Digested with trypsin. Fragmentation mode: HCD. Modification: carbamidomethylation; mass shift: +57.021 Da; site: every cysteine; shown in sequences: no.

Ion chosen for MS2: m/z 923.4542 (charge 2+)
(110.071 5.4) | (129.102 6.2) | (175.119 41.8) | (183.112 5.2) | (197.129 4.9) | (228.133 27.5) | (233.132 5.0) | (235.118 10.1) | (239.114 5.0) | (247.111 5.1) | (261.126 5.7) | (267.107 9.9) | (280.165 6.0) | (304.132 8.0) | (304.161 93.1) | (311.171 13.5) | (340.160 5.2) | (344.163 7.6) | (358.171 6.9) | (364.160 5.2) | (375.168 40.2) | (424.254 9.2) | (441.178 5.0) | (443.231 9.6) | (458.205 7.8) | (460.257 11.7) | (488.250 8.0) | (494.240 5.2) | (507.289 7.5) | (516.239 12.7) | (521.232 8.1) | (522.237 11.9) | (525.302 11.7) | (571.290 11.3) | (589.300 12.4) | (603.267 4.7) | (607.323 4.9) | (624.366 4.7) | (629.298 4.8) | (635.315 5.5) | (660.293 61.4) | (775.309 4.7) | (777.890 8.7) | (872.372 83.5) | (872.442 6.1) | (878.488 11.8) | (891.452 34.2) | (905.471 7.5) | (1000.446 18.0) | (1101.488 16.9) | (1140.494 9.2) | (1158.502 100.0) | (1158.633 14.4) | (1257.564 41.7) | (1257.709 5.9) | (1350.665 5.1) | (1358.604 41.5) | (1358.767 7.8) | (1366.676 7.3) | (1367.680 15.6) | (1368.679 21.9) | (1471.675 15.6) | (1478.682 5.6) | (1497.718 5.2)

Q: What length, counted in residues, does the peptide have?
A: The peptide has 18 residues.

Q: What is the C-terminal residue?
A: Arginine, R.

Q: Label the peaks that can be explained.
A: 175.119 = y1; 228.133 = b3; 304.132 = internal GVM[+15.9949]; 304.161 = y2; 311.171 = b4-CH4SO; 375.168 = b4; 424.254 = b5-CH4SO; 460.257 = a5; 488.250 = b5; 516.239 = y4; 525.302 = b6-CH4SO; 571.290 = b6-H2O; 589.300 = b6; 603.267 = y5; 624.366 = b7-CH4SO; 660.293 = y6; 872.372 = y8; 891.452 = precursor-CH4SO++

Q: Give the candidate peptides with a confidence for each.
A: {"AGVM[+15.9949]LTVGTKPDGSPDER": 0.99}

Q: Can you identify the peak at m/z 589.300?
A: For m/z 589.300, the assignment is b6: the first 6 residues (AGVMLT), charge 1+.